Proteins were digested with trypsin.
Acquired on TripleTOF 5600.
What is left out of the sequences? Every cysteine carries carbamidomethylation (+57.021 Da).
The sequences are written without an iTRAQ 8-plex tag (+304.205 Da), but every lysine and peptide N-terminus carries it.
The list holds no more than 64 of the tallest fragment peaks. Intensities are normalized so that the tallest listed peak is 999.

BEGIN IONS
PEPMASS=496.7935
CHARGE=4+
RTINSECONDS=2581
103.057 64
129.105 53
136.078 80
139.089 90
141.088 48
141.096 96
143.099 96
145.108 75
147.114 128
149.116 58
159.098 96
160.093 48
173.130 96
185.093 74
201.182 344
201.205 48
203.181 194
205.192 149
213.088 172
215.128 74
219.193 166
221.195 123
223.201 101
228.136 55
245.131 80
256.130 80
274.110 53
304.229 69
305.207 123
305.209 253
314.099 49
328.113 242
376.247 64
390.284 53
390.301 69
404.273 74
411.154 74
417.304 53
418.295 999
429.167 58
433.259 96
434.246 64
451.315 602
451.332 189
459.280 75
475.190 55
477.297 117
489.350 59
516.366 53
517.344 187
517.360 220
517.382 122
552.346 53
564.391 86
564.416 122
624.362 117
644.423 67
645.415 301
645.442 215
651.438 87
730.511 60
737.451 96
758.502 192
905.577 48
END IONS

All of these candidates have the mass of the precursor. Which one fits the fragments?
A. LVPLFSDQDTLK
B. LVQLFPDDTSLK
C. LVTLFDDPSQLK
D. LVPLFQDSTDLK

Which one? B, LVQLFPDDTSLK. A count of matched b and y ions gives 4 for A, 8 for B, 4 for C and 4 for D.

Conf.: 0.99
Peak identities:
305.21  tag ion
328.11  int PDD
390.30  a1
418.30  b1
451.32  y1
517.36  b2
564.39  y2
645.42  b3
651.44  y3
730.51  a4
758.50  b4
905.58  b5